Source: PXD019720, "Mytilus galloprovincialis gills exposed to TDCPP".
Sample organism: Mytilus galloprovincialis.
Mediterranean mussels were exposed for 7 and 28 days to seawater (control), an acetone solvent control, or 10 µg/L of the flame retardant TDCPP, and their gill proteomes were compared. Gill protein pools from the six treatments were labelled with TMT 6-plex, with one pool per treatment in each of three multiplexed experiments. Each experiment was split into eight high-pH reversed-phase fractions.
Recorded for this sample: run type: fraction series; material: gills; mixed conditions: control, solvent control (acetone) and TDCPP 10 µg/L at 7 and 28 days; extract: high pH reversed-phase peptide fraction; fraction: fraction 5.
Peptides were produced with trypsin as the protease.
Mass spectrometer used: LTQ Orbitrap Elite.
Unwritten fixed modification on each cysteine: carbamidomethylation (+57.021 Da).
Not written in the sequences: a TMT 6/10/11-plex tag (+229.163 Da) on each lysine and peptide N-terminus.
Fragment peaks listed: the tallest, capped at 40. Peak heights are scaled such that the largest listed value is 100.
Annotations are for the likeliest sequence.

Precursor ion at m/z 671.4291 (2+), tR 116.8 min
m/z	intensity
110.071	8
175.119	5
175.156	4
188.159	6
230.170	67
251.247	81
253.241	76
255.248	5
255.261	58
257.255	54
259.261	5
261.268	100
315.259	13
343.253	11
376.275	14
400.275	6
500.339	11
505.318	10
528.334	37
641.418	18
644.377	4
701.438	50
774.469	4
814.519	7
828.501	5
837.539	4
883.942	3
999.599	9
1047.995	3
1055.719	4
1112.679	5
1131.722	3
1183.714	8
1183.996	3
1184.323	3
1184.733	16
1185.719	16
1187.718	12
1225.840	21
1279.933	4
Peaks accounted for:
376.275: y1
505.318: y2
701.438: y4
814.519: y5
999.599: y7
343.253: b1
400.275: b2
528.334: b3
641.418: b4
837.539: b6
315.259: a1
500.339: a3
230.170: tag ion
Peptide: IGQLPVEK, very strong, 99%
Modified residues: only the fixed ones
Theoretical neutral mass: 1340.8433 Da
Matched intensity: 33%
Cleavages seen: 6 of 7
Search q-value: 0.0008
Source protein: Solute carrier family 66 member 2 (MGAL_10B059205, A0A8B6E042)
Taxon: Mytilus galloprovincialis
Precursor neutral mass: 1340.844 Da